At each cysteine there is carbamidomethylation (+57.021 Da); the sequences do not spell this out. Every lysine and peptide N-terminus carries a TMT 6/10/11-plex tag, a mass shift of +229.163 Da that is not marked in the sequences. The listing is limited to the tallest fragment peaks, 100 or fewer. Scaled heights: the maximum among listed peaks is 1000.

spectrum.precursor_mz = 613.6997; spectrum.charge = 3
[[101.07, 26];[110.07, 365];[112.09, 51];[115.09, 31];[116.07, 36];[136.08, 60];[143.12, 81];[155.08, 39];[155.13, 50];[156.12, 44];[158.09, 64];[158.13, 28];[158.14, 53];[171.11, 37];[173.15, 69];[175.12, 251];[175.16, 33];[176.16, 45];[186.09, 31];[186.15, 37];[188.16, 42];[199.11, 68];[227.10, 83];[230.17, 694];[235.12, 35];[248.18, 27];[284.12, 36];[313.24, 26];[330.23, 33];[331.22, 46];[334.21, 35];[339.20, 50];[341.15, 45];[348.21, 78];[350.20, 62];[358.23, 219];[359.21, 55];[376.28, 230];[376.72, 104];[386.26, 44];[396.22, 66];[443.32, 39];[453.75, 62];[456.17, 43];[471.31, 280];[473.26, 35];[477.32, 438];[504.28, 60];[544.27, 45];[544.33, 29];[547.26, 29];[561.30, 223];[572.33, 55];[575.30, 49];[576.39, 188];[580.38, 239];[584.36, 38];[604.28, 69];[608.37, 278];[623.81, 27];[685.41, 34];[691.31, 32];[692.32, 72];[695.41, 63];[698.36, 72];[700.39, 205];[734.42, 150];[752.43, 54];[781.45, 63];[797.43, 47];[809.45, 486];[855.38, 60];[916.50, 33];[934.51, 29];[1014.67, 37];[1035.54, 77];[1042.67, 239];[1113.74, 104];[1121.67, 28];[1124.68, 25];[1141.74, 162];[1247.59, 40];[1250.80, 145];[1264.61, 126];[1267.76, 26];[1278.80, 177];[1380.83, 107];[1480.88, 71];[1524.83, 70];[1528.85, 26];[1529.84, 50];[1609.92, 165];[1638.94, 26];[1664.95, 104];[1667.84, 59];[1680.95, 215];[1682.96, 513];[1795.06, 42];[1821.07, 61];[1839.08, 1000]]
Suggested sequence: EGGVLKVHPTSTR
Probability correct: 0.99
Elemental formula: C75[13C]8H141N21[15N]2O23
Error: -0.4 ppm
Intensity explained: 37%
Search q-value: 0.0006
From protein: Inositol-3-phosphate synthase 1 (ISYNA1, Q9NPH2)
Species: Homo sapiens
Observed mass: 1838.077 Da
Order not fixed by the main ion series: P9-T12
Peak identities: prec 1839.08; cleaved tag 230.17; immonium H 110.07; y1 175.12; b6 1042.67; y5 561.30; b8 1278.80; b7 1141.74; a8 1250.80; a7 1113.74; y6 698.36; y12 1480.88; y1-NH3 158.09; b4 572.33; b1 359.21; immonium R-NH3 112.09; y7 797.43; a1 331.22; y5-NH3 544.27; a6 1014.67; b3 473.26; b5 685.41; a4 544.33; y9 1267.76

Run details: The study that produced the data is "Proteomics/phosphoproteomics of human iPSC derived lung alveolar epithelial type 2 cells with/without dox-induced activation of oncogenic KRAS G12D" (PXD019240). Species sampled: Homo sapiens. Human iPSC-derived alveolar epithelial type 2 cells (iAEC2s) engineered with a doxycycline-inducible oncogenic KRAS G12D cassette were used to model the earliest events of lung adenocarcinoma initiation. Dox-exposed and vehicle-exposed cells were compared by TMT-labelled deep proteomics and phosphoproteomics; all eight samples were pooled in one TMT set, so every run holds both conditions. Experimental condition: strain: iPSC line with NKX2-1 GFP and SFTPC tdTomato reporters; material: iPSC-derived alveolar epithelial type 2 cells; genotype: doxycycline-inducible KRAS G12D in AAVS1; extract: whole proteome; tmt mix: doxycycline vs vehicle. Peptides were generated by digestion with trypsin. Instrument | Q Exactive HF-X. Fragment peaks have been charge-reduced to 1+ wherever their charge could be determined.